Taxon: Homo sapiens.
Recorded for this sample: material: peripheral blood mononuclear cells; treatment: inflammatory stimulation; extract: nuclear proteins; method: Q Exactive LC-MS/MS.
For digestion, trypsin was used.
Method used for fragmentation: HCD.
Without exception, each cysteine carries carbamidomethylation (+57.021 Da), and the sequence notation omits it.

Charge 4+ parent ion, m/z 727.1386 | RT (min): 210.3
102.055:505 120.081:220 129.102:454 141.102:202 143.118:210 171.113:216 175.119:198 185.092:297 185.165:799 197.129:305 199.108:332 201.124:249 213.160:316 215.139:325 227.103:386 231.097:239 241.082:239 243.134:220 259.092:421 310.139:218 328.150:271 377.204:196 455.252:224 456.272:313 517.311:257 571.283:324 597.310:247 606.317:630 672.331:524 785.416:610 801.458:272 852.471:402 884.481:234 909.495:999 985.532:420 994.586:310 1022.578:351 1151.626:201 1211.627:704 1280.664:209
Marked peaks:
  102.06 imm. E
  129.10 y1-H2O+
  143.12 int GL-CO
  171.11 int GL
  185.17 int VL-CO
  197.13 int VP
  199.11 int TP
  201.12 int TV
  213.16 int VL
  215.14 int LT
  227.10 int PE
  231.10 int ET
  241.08 int EE-H2O
  243.13 int LE
  259.09 int EE
  310.14 int TPE-H2O
  328.15 int TPE
  377.20 y3+
  455.25 b8++
  456.27 b3+
  571.28 y5+
  597.31 y11-H2O++
  606.32 y11++
  672.33 y6+
  785.42 y7+
  852.47 b7+
  884.48 y8+
  909.50 b8+
  985.53 y9+
  994.59 a9+
  1022.58 b9+
  1151.63 b10+
  1211.63 y11+
  1280.66 b11+
Best hit: LWRVPAEGLEEVLTTPETVLTGHTEK [almost certain, 99%]
Formula: C130H209N33O42; Calculated monoisotopic mass: 2904.5233 Da; From protein: Coronin-7 (CORO7, P57737); Residues: 571-596; Species: Homo sapiens; Observed mass: 2904.525 Da; Residues whose order the peaks leave open: L1-R3, V4-E7, V12-T15, P16-E17, G22-H23, T24-K26